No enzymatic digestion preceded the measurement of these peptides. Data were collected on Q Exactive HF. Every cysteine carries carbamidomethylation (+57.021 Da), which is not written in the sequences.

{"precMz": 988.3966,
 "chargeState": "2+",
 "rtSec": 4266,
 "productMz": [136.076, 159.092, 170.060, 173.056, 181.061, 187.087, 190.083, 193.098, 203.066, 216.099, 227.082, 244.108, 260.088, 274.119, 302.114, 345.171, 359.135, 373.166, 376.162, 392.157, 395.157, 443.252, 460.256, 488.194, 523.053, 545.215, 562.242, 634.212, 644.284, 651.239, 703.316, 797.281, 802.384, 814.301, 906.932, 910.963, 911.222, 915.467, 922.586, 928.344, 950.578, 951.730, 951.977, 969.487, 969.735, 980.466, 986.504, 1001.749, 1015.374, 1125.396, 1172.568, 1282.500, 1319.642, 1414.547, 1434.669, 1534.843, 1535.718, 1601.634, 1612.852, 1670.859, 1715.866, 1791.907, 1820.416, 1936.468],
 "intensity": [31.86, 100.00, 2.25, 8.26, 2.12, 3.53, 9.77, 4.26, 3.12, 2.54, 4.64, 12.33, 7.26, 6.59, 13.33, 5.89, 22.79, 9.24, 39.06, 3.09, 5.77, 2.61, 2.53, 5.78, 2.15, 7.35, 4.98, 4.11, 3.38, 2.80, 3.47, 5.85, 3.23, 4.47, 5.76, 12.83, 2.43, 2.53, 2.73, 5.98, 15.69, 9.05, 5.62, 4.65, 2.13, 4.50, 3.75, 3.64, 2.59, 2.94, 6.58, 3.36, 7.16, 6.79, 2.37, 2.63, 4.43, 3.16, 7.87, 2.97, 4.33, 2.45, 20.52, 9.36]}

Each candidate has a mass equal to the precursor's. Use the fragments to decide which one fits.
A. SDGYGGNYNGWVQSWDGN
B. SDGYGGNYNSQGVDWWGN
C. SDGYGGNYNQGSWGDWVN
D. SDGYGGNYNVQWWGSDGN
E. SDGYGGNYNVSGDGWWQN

B, SDGYGGNYNSQGVDWWGN.

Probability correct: 0.99
Assignments: 136.076 (imm Y), 159.092 (imm W), 173.056 (y2-NH3), 190.083 (y2), 203.066 (b2), 216.099 (int. SQ), 244.108 (int. WG), 260.088 (b3), 274.119 (int. DW-CO), 302.114 (int. DW), 345.171 (int. WW-CO), 359.135 (y3-NH3), 373.166 (int. WW), 376.162 (y3), 392.157 (int. NYN), 488.194 (int. DWW), 545.215 (y4-NH3), 562.242 (y4), 634.212 (b7-NH3), 651.239 (b7), 797.281 (b8-NH3), 814.301 (b8), 928.344 (b9), 1015.374 (b10), 1282.500 (b13-NH3), 1414.547 (b14)